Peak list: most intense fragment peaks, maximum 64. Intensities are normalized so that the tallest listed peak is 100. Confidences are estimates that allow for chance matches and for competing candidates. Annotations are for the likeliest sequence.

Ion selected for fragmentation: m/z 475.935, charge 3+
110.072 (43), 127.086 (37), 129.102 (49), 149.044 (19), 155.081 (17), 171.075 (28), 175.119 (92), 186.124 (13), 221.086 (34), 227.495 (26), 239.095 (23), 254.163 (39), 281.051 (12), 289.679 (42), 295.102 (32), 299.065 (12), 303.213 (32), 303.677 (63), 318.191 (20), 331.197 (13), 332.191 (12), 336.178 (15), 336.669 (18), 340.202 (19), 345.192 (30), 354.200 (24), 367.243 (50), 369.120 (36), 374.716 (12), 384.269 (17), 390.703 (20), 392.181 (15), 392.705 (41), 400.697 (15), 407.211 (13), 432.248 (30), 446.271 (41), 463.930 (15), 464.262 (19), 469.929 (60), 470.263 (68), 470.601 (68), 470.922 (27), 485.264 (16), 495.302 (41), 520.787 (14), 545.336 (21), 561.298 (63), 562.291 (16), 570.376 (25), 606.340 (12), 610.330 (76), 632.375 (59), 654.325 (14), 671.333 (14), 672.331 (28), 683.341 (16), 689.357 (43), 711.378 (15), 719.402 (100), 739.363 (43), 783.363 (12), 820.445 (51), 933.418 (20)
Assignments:
| m/z | ion |
|---|---|
| 719.402 | y7 |
| 175.119 | y1 |
| 470.601 | precursor-NH3+++ M+1 |
| 470.263 | precursor-NH3+++ |
| 303.677 | b5++ |
| 469.929 | precursor-H2O+++ |
| 632.375 | y6 |
| 820.445 | y8 |
| 110.072 | imm(H) |
| 446.271 | y4 |
| 345.192 | b6-H2O++ |
| 354.200 | b6++ |
| 545.336 | y5 |
| 562.291 | y11-H2O++ |
| 606.340 | b5 |
Peptide candidates:
1. RKPSHTSSVSIAR (high, 99%)
Cleavages seen: 6 of 12
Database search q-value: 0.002
Protein: Echinoderm microtubule-associated protein-like 4 (EML4, A0AAA9S0H3)
Organism: Bos taurus
Cleavage: one end was not made by the enzyme

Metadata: The sample is from Bos taurus. Rumen epithelium ground in liquid nitrogen, lysed in urea buffer, reduced, alkylated, acetone precipitated, trypsin digested and C18 desalted. Label-free nanoLC-MS/MS on a C18 column with a Q Exactive HF, data-dependent top-40 HCD. Sample details: strain: Holstein; material: rumen epithelium. The protease used was trypsin. Spectra were recorded on Q Exactive HF using HCD fragmentation.